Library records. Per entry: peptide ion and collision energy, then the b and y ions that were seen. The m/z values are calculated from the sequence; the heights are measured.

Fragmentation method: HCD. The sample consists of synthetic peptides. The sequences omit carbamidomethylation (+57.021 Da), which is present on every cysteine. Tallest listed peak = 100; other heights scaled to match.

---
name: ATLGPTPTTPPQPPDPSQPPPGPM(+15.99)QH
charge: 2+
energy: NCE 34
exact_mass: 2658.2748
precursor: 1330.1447
MZ: [1819.843, 1497.679, 1188.547, 1162.610, 910.425, 876.403, 779.350, 682.298, 528.224, 156.077]
intensity: [10, 22, 26, 9, 7, 100, 26, 23, 9, 8]
annotation: ["y17", "y14", "y11", "b12", "y17^2", "y8", "y7", "y6", "y4", "y1"]

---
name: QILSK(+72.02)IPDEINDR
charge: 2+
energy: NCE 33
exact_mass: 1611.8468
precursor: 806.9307
MZ: [1258.627, 1171.595, 971.479, 858.395, 761.342, 646.315, 517.273, 442.266, 429.701, 404.189, 290.146, 242.150, 175.119]
intensity: [3, 3, 18, 100, 2, 12, 4, 2, 2, 3, 1, 6, 8]
annotation: ["y10", "y9", "y8", "y7", "y6", "y5", "y4", "b4", "y7^2", "y3", "y2", "b2", "y1"]

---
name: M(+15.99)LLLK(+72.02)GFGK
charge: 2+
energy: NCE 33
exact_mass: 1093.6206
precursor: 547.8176
MZ: [947.592, 834.508, 721.424, 608.340, 487.295, 417.758, 408.224, 374.211, 361.216, 351.203, 261.127, 204.134, 147.113]
intensity: [19, 100, 93, 66, 5, 4, 71, 58, 2, 17, 51, 37, 23]
annotation: ["y8", "y7", "y6", "y5", "b4", "y7^2", "y4", "b3", "y6^2", "y3", "b2", "y2", "y1"]

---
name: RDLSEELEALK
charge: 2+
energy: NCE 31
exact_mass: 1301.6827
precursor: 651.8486
MZ: [1156.584, 1043.500, 972.463, 843.421, 730.337, 702.403, 601.294, 578.796, 573.361, 522.254, 486.735, 472.251, 460.277, 422.214, 385.219, 365.672, 331.234, 272.135, 260.197, 147.113]
intensity: [41, 61, 64, 25, 30, 5, 8, 4, 10, 10, 6, 2, 3, 5, 7, 10, 24, 13, 42, 100]
annotation: ["b10", "b9", "b8", "b7", "b6", "y6", "b5", "b10^2", "y5", "b9^2", "b8^2", "b4", "y4", "b7^2", "b3", "b6^2", "y3", "b2", "y2", "y1"]

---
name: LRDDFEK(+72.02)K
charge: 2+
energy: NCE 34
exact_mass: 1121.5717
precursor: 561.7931
MZ: [1009.495, 976.473, 853.394, 776.357, 738.367, 647.315, 623.340, 505.251, 500.246, 488.740, 476.271, 385.219, 347.229, 270.192, 147.113]
intensity: [1, 34, 10, 100, 3, 17, 9, 1, 42, 1, 3, 6, 63, 5, 34]
annotation: ["y7", "b7", "y6", "b6", "y5", "b5", "y4", "y7^2", "b4", "b7^2", "y3", "b3", "y2", "b2", "y1"]

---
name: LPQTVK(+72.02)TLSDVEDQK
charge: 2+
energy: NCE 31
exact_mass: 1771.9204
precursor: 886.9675
MZ: [1562.791, 1434.732, 1333.685, 1254.694, 1234.616, 1155.626, 1034.500, 953.567, 933.452, 840.483, 830.425, 820.368, 739.435, 733.336, 717.870, 618.309, 539.319, 519.241, 440.250, 390.198, 339.203, 275.171, 211.144, 147.113]
intensity: [3, 56, 26, 5, 100, 13, 72, 2, 28, 34, 38, 66, 11, 28, 3, 61, 26, 27, 14, 35, 16, 50, 40, 59]
annotation: ["y13", "y12", "y11", "b11", "y10", "b10", "y9", "b8", "y8", "b7", "y14^2", "y7", "b6", "y6", "y12^2", "y5", "b5", "y4", "b4", "y3", "b3", "y2", "b2", "y1"]

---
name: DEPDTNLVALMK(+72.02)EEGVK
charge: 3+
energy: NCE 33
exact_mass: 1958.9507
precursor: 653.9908
MZ: [1175.634, 1076.566, 1005.529, 892.444, 785.331, 761.404, 561.288, 446.726, 432.245, 381.206, 303.203, 246.181, 245.077, 147.113]
intensity: [25, 100, 44, 93, 25, 71, 32, 23, 13, 12, 16, 12, 38, 37]
annotation: ["y10", "y9", "y8", "y7", "b7", "y6", "y5", "y7^2", "y4", "y6^2", "y3", "y2", "b2", "y1"]